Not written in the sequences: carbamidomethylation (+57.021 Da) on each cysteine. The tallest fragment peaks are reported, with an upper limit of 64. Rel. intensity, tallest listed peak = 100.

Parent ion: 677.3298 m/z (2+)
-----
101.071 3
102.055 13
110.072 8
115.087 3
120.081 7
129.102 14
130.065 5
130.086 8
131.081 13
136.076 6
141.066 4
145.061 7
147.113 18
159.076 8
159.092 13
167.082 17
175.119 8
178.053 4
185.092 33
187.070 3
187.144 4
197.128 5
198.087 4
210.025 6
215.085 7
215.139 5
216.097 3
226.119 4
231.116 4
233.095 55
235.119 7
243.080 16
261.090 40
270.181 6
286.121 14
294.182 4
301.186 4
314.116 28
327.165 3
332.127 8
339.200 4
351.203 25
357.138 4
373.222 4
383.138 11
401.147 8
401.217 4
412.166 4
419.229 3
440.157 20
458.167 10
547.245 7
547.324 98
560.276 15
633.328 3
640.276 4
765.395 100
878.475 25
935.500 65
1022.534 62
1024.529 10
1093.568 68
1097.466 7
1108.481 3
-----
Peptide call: EMASGLSMPVGFK
Reliability: 99%
Chemical formula: C59H96N14O18S2; Monoisotopic mass: 1352.6468 Da; Explained intensity: 73%; Cleavages seen: 9 of 12; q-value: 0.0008; Precursor neutral mass: 1352.645 Da; Stretches of unproven order: E1-M2, S7-M8, P9-V10
Matched peaks: 102.06 [a1], 120.08 [imm F], 129.10 [y1-H2O], 130.09 [y1-NH3], 131.08 [internal AS-CO], 141.07 [internal AS-H2O], 145.06 [internal SG], 147.11 [y1], 159.08 [internal AS], 197.13 [internal PV], 198.09 [internal ASG-H2O], 216.10 [internal ASG], 233.10 [a2], 243.08 [b2-H2O], 261.09 [b2], 294.18 [y2], 314.12 [b3-H2O], 332.13 [b3], 351.20 [y3], 401.15 [b4-H2O], 401.22 [internal PVGF], 458.17 [b5-H2O], 547.32 [y5], 765.40 [y7], 878.48 [y8], 935.50 [y9], 1022.53 [y10], 1093.57 [y11]

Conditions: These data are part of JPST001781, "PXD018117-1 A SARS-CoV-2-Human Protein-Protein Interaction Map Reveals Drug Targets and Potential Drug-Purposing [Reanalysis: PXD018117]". Peptides were produced with trypsin as the protease. The instrument was Q Exactive Plus.